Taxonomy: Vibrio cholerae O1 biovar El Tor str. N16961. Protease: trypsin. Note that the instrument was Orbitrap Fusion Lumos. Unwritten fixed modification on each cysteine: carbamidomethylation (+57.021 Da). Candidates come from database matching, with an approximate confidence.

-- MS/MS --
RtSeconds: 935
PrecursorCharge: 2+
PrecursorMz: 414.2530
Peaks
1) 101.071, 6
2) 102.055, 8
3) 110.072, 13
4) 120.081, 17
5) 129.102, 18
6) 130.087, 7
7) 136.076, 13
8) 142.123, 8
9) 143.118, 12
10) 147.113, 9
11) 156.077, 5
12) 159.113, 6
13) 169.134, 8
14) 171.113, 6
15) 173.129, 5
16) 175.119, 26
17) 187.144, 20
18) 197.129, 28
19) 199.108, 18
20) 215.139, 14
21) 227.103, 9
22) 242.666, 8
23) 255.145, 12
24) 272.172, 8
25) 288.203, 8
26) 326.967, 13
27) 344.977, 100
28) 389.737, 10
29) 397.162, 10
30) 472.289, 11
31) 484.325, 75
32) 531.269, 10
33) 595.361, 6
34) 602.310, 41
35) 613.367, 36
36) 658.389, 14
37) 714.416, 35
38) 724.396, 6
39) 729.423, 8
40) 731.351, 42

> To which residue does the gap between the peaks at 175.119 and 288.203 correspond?
Taking the difference yields 113.084, in agreement with leucine or isoleucine (L/I), residue mass 113.084.

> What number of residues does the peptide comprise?
7 residues long.

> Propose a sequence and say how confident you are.
1. LTEPVIR | 0.99

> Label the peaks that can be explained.
- y1, 175.119
- y2, 288.203
- y4, 484.325
- y4 2+, 242.666
- y5, 613.367
- y6, 714.416
- b2, 215.139
- y5-H2O, 595.361
- b2-H2O, 197.129
- a2, 187.144
- E immonium, 102.055